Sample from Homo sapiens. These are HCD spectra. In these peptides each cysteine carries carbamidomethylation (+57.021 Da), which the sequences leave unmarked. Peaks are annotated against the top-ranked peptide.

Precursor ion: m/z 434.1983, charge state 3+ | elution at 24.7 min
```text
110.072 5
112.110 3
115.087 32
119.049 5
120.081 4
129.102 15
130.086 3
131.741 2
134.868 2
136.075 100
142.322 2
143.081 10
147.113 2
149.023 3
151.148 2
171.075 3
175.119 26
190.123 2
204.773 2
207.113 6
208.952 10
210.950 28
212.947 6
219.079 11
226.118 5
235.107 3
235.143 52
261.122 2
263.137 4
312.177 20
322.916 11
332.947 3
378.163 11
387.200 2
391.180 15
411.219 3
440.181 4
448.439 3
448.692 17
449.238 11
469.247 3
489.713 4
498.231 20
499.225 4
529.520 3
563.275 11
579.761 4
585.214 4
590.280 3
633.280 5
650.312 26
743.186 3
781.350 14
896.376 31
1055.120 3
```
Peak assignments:
ion	m/z
y(1)	175.119
y(2)	312.177
y(3)	449.238
y(4)	563.275
y(5)	650.312
y(6)	781.350
y(6)^2	391.180
y(7)	896.376
y(7)^2	448.692
y(8)^2	498.231
y(9)^2	579.761
b(2)	143.081
y(7)-NH3^2	440.181
y(8)-NH3^2	489.713
b(4)-H2O	387.200
a(2)	115.087
internal AY-CO	207.113
internal MS	219.079
internal AY	235.107
internal YV-CO	235.143
internal YV	263.137
internal YVN(+0.98)	378.163
immonium H	110.072
immonium Y	136.075
Assignment: AAYVN(+0.98)MSNHHR
Confidence: 99%
Mods: deamidation on N5 | Chemical formula: C54H81N19O17S | Theoretical neutral mass: 1299.5779 Da | Precursor error: -3.7 ppm | Bond coverage: 9 of 10 | From protein: Corticosteroid-binding globulin (SERPINA6, P08185) | Location: 27-37 | Organism: Homo sapiens | Precursor neutral mass: 1299.573 Da | Stretches of unproven order: none